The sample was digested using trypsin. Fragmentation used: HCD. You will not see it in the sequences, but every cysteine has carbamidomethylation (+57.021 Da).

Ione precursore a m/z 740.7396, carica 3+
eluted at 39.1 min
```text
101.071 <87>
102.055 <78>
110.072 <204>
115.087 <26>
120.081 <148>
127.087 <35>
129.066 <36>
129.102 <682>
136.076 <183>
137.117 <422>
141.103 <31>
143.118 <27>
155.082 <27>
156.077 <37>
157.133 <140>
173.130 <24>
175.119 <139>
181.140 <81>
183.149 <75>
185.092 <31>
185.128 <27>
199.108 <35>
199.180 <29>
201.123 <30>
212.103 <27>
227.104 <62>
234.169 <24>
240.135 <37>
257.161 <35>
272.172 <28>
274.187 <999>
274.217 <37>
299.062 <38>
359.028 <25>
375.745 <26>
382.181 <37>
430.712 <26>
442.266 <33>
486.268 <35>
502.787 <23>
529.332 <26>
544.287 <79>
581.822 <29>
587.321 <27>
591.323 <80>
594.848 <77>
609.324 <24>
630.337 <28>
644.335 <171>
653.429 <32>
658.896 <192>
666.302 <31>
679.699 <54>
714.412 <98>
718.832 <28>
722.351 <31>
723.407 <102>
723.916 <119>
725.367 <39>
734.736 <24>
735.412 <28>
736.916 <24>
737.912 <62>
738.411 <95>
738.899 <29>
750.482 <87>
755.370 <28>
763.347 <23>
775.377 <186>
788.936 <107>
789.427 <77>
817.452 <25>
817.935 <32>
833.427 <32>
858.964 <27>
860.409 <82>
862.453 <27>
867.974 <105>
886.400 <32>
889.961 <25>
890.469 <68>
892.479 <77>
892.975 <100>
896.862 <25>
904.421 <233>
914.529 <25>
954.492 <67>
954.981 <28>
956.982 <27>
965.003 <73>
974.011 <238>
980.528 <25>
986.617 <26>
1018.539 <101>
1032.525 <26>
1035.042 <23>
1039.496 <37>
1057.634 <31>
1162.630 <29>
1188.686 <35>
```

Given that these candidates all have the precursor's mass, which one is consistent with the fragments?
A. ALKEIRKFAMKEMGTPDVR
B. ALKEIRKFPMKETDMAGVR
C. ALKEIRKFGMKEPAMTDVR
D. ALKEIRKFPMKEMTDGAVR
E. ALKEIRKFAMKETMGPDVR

Answer: A

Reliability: very strong, 99%
Ion assignments:
102.055 immonium E
120.081 immonium F
157.133 a2
175.119 y1
185.128 b2
199.108 int. TP
257.161 y2-NH3
274.187 y2
442.266 b4
486.268 y4
529.332 b9^2+
587.321 y5
594.848 b10^2+
644.335 y6
658.896 b11^2+
714.412 b12-H2O^2+
723.407 b12^2+
734.736 precursor-H2O^3+
755.370 y13^2+
775.377 y7
788.936 b13^2+
817.452 b14^2+
833.427 y14^2+
858.964 b15-H2O^2+
867.974 b15^2+
886.400 y8-H2O
889.961 y15^2+
904.421 y8
954.492 y16^2+
965.003 b17-H2O^2+
974.011 b17^2+
986.617 b8
1018.539 y17^2+
1032.525 y9
1057.634 b9
1188.686 b10